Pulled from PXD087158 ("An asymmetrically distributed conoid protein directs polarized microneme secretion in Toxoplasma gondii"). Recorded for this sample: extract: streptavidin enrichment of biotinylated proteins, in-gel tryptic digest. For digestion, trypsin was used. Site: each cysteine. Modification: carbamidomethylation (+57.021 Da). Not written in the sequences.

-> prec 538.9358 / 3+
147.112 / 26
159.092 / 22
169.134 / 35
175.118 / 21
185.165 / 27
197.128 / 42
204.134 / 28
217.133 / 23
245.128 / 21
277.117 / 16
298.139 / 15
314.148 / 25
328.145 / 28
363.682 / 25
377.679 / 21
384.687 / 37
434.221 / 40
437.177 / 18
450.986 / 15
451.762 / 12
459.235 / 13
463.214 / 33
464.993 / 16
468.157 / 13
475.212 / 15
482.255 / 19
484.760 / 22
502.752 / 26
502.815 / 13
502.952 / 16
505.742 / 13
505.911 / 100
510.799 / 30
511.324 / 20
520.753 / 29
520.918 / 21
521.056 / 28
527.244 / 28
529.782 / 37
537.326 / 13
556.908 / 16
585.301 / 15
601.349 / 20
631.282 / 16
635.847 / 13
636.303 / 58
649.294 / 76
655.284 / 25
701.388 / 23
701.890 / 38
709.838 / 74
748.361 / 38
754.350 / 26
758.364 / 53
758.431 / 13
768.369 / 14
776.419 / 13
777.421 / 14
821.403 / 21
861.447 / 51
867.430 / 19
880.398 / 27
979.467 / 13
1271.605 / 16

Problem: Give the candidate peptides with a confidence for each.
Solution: VPFDASHLVWGSN[+0.9840]GK (confidence 0.95)

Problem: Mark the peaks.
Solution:
| m/z | ion |
|---|---|
| 147.11 | y1 |
| 204.13 | y2 |
| 463.21 | y5 |
| 649.29 | y6 |
| 748.36 | y7 |
| 861.45 | y8 |
| 1271.61 | y12 |
| 636.30 | y12^2 |
| 709.84 | y13^2 |
| 758.36 | y14^2 |
| 505.91 | y14^3 |
| 197.13 | b2 |
| 754.35 | b7 |
| 377.68 | b7^2 |
| 867.43 | b8 |
| 434.22 | b8^2 |
| 631.28 | y6-H2O |
| 169.13 | a2 |
| 655.28 | internal-PFDASH |
| 159.09 | imm(W) |